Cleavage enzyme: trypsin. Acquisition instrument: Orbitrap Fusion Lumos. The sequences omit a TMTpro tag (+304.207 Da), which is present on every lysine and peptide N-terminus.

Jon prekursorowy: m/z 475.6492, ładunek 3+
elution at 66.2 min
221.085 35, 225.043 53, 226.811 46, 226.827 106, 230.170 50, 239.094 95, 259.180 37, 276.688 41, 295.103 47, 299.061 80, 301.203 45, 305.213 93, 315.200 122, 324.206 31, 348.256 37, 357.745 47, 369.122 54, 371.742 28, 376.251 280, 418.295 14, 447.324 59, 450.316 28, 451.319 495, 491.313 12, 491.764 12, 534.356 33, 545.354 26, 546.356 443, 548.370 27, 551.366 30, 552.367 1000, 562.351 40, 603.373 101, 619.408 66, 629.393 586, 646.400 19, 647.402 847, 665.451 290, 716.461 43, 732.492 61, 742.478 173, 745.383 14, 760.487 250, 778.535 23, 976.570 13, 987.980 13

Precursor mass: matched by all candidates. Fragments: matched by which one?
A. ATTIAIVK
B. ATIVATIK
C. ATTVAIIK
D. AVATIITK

AVATIITK, option D.

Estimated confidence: very high, 99%
Assigned peaks:
276.69  y2 2+
305.21  cleaved tag
348.26  a1
376.25  b1
447.32  a2
451.32  y1
534.36  y2-H2O
546.36  b3
552.37  y2
619.41  a4
629.39  b4-H2O
647.40  b4
665.45  y3
732.49  a5
742.48  b5-H2O
760.49  b5
778.54  y4